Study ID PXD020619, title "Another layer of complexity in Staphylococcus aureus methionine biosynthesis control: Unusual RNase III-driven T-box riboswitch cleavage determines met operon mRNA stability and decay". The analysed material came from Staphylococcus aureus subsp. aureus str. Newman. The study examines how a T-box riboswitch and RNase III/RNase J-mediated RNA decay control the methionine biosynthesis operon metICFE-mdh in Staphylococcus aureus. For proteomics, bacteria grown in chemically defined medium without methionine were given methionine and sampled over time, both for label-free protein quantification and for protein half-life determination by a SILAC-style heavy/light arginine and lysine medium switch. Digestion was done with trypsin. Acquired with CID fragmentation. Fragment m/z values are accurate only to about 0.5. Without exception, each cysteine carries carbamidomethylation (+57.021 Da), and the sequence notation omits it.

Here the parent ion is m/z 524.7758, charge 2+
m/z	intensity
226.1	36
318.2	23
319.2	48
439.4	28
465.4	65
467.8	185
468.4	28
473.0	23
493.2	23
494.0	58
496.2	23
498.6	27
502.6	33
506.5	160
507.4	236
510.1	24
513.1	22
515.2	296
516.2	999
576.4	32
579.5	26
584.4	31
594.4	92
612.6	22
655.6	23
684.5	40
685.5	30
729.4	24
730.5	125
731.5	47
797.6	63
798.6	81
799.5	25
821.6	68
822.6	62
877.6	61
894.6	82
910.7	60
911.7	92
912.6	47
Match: NGFK(+8)EFYK(+8) (firm)
Chemical formula: C38[13C]12H69N7[15N]4O13
Precursor mass error: +1.0 ppm
Explained intensity: 50%
Bond coverage: 6 of 7
Taxon: Staphylococcus aureus
Annotated peaks: 318.2: y2 | 465.4: y3 | 594.4: y4 | 730.5: y5 | 467.8: y7²⁺ | 319.2: b3 | 584.4: b5 | 731.5: b6 | 894.6: b7 | 576.4: y4-H2O | 516.2: prec-H2O²⁺